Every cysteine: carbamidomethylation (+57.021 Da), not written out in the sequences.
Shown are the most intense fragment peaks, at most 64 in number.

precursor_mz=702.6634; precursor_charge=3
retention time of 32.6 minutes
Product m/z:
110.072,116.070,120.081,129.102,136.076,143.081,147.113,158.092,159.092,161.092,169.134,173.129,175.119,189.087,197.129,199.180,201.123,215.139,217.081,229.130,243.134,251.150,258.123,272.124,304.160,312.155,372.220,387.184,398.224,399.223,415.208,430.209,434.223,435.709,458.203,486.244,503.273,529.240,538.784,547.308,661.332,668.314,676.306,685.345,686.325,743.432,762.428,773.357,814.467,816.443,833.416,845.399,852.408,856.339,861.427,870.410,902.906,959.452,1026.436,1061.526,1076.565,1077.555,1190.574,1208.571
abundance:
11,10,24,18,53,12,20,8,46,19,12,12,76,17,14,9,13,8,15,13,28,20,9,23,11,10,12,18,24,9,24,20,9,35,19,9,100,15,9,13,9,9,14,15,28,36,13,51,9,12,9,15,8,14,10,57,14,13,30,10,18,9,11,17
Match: TSLDTSNDLGPLPPGWEER and a sodium ion in place of a proton (+21.982 Da), position not fixed by the fragments (prob. 0.90)
Neutral mass: 2104.968 Da
Interpreted peaks: y1 175.12 | y2 304.16 | y5 676.31 | y6 773.36 | y6 2+ 387.18 | y7 870.41 | y7 2+ 435.71 | y15 2+ 845.40 | y16 2+ 902.91 | y17 2+ 959.45 | b2 189.09 | b10 1026.44 | y1-NH3 158.09 | y7-H2O 852.41 | a2 161.09 | imm. W 159.09

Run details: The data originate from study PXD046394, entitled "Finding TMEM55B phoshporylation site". The specimen is from Homo sapiens. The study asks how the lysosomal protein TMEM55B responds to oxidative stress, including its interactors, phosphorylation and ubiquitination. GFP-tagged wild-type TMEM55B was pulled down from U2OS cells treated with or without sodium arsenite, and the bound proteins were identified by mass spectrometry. Enzyme: trypsin. Precursors were fragmented using HCD; instrument: Orbitrap Fusion Lumos.